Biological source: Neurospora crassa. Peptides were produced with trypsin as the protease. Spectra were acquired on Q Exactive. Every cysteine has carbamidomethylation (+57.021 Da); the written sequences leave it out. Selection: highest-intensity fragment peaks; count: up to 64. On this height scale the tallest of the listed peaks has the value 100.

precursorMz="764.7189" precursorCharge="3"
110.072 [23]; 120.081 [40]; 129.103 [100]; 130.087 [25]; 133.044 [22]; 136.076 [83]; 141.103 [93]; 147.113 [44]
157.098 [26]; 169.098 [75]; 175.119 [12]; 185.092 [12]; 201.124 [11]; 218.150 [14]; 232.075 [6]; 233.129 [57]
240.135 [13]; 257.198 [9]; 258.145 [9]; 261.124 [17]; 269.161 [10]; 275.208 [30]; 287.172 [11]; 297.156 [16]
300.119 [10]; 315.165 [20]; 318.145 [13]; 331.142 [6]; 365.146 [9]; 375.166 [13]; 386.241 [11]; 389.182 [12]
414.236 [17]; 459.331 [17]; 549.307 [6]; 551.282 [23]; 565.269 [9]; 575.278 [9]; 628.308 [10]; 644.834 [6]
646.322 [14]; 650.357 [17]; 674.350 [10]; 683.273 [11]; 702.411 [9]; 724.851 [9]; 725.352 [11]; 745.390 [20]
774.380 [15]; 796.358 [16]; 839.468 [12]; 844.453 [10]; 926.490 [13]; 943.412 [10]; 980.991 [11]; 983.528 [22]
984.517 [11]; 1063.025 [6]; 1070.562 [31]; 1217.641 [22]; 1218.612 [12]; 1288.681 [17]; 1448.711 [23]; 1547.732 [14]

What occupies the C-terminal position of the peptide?
Lysine (K)

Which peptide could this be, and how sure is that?
* APYGGSLVVCAFSGSHQDAIKK 0.99

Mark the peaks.
147.11	y(1)
275.21	y(2)
459.33	y(4)
702.41	y(6)
839.47	y(7)
926.49	y(8)
983.53	y(9)
1070.56	y(10)
1217.64	y(11)
1288.68	y(12)
644.83	y(12)++
1448.71	y(13)
724.85	y(13)++
774.38	y(14)++
980.99	y(19)++
169.10	b(2)
389.18	b(4)
646.32	b(7)
745.39	b(8)
844.45	b(9)
129.10	y(1)-H2O
130.09	y(1)-NH3
257.20	y(2)-H2O
628.31	b(7)-H2O
141.10	a(2)
201.12	internal-SL
232.08	internal-CA
233.13	internal-PY-CO
240.14	internal-GSL-H2O
258.15	internal-GSL
261.12	internal-PY
315.17	internal-GGSL
318.15	internal-PYG
331.14	internal-VCA
365.15	internal-YGGS
375.17	internal-PYGG
110.07	immonium H
120.08	immonium F
133.04	immonium C(cam)
136.08	immonium Y
725.35	y(13)++ isotope

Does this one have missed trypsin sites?
1 skipped, after K21.

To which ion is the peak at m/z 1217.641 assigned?
What appears at m/z 1217.641 is y(11), namely the last 11 residues (FSGSHQDAIKK), charge 1+.

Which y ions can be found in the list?
y1, y2, y4, y6, y7, y8, y9, y10, y11, y12, y13, y14 and y19.

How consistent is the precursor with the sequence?
With a calculated m/z of 764.7196, the error comes to -0.9 ppm.